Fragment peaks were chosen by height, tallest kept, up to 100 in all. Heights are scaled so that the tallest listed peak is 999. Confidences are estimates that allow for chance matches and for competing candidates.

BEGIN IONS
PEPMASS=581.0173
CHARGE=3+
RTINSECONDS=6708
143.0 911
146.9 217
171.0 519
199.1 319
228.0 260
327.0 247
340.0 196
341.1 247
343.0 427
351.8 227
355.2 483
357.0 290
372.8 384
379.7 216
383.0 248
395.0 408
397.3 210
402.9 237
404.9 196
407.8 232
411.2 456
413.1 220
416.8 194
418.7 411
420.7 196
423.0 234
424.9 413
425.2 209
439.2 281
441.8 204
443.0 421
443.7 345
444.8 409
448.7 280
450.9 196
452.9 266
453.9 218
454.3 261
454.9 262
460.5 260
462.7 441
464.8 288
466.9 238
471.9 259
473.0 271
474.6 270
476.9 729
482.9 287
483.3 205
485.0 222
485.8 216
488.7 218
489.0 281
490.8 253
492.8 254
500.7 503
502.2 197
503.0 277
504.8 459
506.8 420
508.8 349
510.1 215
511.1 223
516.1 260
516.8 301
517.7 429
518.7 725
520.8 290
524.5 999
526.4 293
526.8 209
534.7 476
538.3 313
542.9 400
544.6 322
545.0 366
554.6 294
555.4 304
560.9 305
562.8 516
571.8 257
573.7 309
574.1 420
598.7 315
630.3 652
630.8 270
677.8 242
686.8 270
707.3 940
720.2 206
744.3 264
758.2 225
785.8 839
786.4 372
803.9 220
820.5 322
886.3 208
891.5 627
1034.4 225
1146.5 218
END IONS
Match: GIPTLILFKNGAVAAQK
How sure: fairly high
Alternatives: nothing close
Mods: none
Calculated monoisotopic mass: 1740.0298 Da
Bonds covered: 8 of 16
Protein: Thioredoxin (trxA, Q0K932)
Observed mass: 1740.030 Da
Stretches of unproven order: G1-I2, P3-T4, N10-Q16
Matched peaks: 143.0 = a2, 146.9 = y1, 171.0 = b2, 379.7 = y8++, 443.7 = y9++, 492.8 = b9++, 517.7 = y10++, 524.5 = y15+++, 574.1 = y11++, 630.3 = y12++, 686.8 = y13++, 758.2 = y8, 785.8 = y15++, 886.3 = y9, 1146.5 = y11

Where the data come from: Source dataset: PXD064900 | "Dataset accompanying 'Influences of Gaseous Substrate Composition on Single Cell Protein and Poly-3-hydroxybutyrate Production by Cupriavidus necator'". Taxonomy: Cupriavidus necator H16. Sample details: strain: H16 (ATCC 17699); material: cell pellet; medium: defined minimal medium DSM 55 modified. Enzyme: trypsin. Instrument used: Orbitrap Fusion Lumos. Low-resolution MS/MS; allow 0.5 m/z on fragment masses.